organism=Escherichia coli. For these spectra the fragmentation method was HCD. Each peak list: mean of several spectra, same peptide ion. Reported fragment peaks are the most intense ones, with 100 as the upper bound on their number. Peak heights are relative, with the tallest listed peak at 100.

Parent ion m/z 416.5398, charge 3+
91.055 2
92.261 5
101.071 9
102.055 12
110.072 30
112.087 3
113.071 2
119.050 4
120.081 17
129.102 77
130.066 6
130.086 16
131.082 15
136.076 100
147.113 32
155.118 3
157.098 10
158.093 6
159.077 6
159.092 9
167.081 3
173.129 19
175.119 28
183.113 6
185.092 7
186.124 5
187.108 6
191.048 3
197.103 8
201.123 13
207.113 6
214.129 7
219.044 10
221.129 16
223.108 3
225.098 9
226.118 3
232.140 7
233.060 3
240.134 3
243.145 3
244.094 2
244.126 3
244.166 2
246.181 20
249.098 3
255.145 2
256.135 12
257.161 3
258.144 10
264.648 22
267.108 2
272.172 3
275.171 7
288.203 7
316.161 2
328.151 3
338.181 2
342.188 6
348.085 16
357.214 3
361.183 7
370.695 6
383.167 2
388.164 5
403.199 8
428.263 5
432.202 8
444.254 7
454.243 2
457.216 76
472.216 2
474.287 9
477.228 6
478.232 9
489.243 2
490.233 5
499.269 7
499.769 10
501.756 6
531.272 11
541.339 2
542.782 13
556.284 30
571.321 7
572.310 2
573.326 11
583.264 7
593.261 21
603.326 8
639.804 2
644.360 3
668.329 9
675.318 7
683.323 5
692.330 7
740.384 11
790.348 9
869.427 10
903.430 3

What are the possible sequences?
GRQDVVDCEVK (prob. 0.99)

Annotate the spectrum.
147.113 (y1); 246.181 (y2); 478.232 (y4); 593.261 (y5); 692.330 (y6); 214.129 (b2); 342.188 (b3); 457.216 (b4); 556.284 (b5); 129.102 (y1-H2O); 130.086 (y1-NH3); 357.214 (y3-H2O); 197.103 (b2-NH3); 348.085 (int(DCE)); 499.269 (int(RQDV)); 101.071 (imm Q); 102.055 (imm E); 112.087 (imm R-NH3)

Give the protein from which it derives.
Protein YhfA (yhfA, P0ADX1), residues 59 to 69.

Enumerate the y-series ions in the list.
y1, y2, y4, y5 and y6.